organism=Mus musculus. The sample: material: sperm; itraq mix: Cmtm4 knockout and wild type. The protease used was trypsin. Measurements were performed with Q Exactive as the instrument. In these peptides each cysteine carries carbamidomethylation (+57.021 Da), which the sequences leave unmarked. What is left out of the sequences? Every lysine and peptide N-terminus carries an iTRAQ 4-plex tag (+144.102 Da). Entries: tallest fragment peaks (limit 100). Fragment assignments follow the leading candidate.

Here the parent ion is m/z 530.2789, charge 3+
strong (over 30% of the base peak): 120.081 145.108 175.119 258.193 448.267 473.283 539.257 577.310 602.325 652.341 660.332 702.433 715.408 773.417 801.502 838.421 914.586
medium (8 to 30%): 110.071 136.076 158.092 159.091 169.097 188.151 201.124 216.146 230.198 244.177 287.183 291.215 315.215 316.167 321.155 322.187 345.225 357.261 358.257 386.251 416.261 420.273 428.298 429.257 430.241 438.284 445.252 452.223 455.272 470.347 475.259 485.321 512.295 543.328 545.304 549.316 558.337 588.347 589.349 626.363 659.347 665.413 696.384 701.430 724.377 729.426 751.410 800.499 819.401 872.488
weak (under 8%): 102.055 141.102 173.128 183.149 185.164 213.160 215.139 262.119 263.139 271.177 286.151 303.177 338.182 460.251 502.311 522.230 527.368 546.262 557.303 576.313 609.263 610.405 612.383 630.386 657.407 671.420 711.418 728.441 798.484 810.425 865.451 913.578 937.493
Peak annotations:
- 175.119: y1
- 338.182: y2
- 452.223: y3
- 539.257: y4
- 652.341: y5
- 751.410: y6
- 865.451: y7
- 244.177: b1
- 448.267: b3
- 577.310: b4
- 724.377: b5
- 838.421: b6
- 937.493: b7
- 158.092: y1-NH3
- 321.155: y2-NH3
- 522.230: y4-NH3
- 420.273: a3
- 549.316: a4
- 696.384: a5
- 810.425: a6
- 102.055: imm. E
- 120.081: imm. F
- 136.076: imm. Y
- 145.108: whole tag
ID: VGFEFNVLSNYR
Estimated confidence: very strong, 99%
Molecular formula: C71[13C]3H109N18[15N]O20
Error: -1.2 ppm
Share of listed intensity explained: 40%
Bonds covered: 10 of 11
Species: Mus musculus
Residues the ladder does not order: G2-F3